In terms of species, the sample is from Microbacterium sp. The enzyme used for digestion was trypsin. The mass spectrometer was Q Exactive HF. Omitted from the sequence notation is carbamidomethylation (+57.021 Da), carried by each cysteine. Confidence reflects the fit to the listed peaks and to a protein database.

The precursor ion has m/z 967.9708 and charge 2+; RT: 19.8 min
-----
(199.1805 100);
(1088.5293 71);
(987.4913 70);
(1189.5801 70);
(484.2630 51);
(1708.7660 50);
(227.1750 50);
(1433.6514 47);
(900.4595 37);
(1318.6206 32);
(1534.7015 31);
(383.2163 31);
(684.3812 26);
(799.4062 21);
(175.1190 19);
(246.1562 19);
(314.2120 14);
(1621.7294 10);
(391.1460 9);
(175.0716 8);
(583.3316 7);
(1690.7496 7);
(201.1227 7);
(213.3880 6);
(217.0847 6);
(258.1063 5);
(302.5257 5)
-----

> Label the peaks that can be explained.
175.0716 int(SS) | 175.1190 y1 | 199.1805 a2 | 201.1227 int(IS) | 227.1750 b2 | 246.1562 y2 | 314.2120 b3 | 383.2163 y3 | 391.1460 int(SSTD) | 484.2630 y4 | 583.3316 y5 | 684.3812 y6 | 799.4062 y7 | 900.4595 y8 | 987.4913 y9 | 1088.5293 y10 | 1189.5801 y11 | 1318.6206 y12 | 1433.6514 y13 | 1534.7015 y14 | 1621.7294 y15 | 1690.7496 y16-H2O | 1708.7660 y16

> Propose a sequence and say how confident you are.
LISSTDETTSTDTVTHAR
Confidence: confident, 99%
Not ruled out: none